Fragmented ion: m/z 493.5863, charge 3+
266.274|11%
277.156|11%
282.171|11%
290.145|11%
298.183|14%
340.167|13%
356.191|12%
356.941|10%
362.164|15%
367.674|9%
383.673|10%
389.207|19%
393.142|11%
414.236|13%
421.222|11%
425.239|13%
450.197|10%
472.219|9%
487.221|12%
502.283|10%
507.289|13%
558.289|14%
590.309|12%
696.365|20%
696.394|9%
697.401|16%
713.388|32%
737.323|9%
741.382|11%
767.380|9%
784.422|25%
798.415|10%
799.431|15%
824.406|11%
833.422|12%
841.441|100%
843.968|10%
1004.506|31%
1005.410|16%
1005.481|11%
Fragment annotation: 290.145 is y2, 362.164 is b3, 389.207 is y3, 421.222 is y8^2+, 502.283 is y4, 696.365 is y6-NH3, 713.388 is y6, 767.380 is y7-NH3, 784.422 is y7, 824.406 is y8-NH3, 841.441 is y8, 1004.506 is y9
Top candidate: FVDLYGAQT(-18.01)IVDR
Estimated probability: 0.85
Modifications: dehydration on T9; Calculated mass: 1477.7565 Da; Share of listed intensity explained: 48%; Backbone bonds with an ion: 8 of 12; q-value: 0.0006; Observed mass: 1477.737 Da

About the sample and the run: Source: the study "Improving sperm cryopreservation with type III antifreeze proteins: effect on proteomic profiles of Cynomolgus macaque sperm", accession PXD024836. The sample: organism: Macaca fascicularis; material: sperm. Cleaved with trypsin. MS/MS acquired on timsTOF Pro.